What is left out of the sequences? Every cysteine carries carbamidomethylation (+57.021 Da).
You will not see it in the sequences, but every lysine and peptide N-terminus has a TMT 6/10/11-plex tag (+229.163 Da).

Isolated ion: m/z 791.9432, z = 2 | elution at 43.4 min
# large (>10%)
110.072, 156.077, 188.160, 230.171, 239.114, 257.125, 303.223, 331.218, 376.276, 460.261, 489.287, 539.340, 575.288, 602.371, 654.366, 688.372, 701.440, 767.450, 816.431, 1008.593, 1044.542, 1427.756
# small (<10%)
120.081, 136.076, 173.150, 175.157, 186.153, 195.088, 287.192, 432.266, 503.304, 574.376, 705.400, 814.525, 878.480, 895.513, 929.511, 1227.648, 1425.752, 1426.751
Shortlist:
  TEDIQLDYK - 99%
Formula: C65[13C]8H117N13[15N]2O23
Monoisotopic mass: 1581.8656 Da
Error: +4.0 ppm
Backbone bonds with an ion: 8 of 8
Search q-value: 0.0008
Source protein: Matrix remodeling-associated protein 8 (Mxra8, Q9DBV4)
Position in protein: 402-410
Neutral mass: 1581.872 Da
Annotated peaks: 575.288: b3, 230.171: tag ion, 539.340: y2, 376.276: y1, 1044.542: b7, 816.431: b5, 331.218: b1, 460.261: b2, 688.372: b4, 303.223: a1, 1008.593: y6, 767.450: y4, 654.366: y3, 432.266: a2, 929.511: b6, 895.513: y5, 136.076: imm. Y, 878.480: y5-NH3

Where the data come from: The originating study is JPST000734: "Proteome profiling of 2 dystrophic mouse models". Sample origin: Mus musculus. Sample conditions: strain: C57BL/6 background; material: tibialis anterior muscle; health: mixed: healthy and Duchenne muscular dystrophy models; multiplexed genotypes: wild type, mdx, mdx52 (3 mice each); fraction: IEF fraction 18. Proteins were proteolysed with trypsin. These are HCD spectra acquired on Q Exactive.